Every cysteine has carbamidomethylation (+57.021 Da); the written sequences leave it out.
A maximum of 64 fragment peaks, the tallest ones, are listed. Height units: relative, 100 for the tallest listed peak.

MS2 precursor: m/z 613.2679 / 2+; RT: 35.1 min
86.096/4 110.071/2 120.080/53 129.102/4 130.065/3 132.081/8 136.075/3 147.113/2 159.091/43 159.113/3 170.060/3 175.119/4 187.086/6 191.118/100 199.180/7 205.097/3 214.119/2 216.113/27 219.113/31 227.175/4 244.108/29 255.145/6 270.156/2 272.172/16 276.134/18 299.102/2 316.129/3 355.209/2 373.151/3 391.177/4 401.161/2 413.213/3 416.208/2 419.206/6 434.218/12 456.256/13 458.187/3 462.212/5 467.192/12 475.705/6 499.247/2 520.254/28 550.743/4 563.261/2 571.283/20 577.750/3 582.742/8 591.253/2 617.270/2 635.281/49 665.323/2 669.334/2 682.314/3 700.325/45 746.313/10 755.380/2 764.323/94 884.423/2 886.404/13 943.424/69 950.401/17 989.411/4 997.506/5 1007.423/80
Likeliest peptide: AFGWEDTM(+15.99)PR
Probability correct: 0.99
Alternatives: none found
Modifications: oxidation on M8
Formula: C54H76N14O17S
Theoretical neutral mass: 1224.5234 Da
Precursor error: -1.7 ppm
Matched intensity: 90%
Precursor neutral mass: 1224.521 Da
Residues the ladder does not order: none
Peaks accounted for:
* 191.12 = a2
* 764.32 = y6
* 1007.42 = y8
* 943.42 = y8-CH4SO
* 120.08 = imm. F
* 635.28 = y5
* 700.33 = y6-CH4SO
* 159.09 = imm. W
* 219.11 = b2
* 244.11 = internal GW
* 520.25 = y4
* 216.11 = internal GW-CO
* 571.28 = y5-CH4SO
* 276.13 = b3
* 950.40 = y7
* 272.17 = y2
* 886.40 = y7-CH4SO
* 456.26 = y4-CH4SO
* 434.22 = a4
* 467.19 = y7-NH3 2+
* 746.31 = y6-H2O
* 255.15 = y2-NH3
* 475.71 = y7 2+
* 419.21 = y3
* 462.21 = b4
* 175.12 = y1
* 989.41 = y8-H2O
* 391.18 = internal FGW
* 577.75 = y9 2+
* 205.10 = internal FG
* 316.13 = internal WE
* 373.15 = internal GWE
* 617.27 = y5-H2O
* 591.25 = b5
* 355.21 = y3-CH4SO
* 563.26 = a5

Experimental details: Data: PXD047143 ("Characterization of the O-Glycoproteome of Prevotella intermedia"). Sample: Prevotella intermedia ATCC 25611 = DSM 20706. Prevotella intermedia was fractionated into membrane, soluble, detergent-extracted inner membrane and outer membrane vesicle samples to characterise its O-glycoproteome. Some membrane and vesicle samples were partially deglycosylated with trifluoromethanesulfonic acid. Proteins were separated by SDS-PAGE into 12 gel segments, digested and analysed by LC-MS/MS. Recorded for this sample: strain: ATCC 25611. Digestion of the proteins employed trypsin. Mass spectrometer: Orbitrap Fusion Lumos.